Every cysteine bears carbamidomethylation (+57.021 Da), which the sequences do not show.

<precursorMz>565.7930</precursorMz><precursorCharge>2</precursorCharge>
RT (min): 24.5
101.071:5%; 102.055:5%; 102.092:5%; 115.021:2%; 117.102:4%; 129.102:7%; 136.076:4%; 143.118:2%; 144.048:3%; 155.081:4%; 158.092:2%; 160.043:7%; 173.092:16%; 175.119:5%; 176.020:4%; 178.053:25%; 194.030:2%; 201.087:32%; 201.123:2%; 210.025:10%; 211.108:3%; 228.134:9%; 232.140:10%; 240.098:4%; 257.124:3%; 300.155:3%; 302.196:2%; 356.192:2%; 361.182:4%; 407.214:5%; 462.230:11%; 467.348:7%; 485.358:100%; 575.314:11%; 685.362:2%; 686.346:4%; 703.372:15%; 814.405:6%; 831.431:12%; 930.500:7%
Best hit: AEVQQLTEGR
Assignment confidence: very strong
Formula: C46H79N15O18
Calculated mass: 1129.5728 Da
Explained intensity: 43%
Backbone bonds with an ion: 8 of 9
Measured neutral mass: 1129.571 Da
Peak assignments:
175.12 y1
232.14 y2
361.18 y3
462.23 y4
575.31 y5
703.37 y6
831.43 y7
930.50 y8
201.09 b2
300.16 b3
158.09 y1-NH3
685.36 y6-H2O
686.35 y6-NH3
814.41 y7-NH3
407.21 y7-H2O²⁺
173.09 a2
356.19 int(VQQ)
101.07 Q immonium
102.06 E immonium

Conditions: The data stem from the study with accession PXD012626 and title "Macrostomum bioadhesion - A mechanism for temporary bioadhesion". The specimen is from Macrostomum lignano. The sample: strain: DV1; material: adhesive footprints. The digestion used trypsin. MS/MS on Q Exactive, fragmentation by HCD.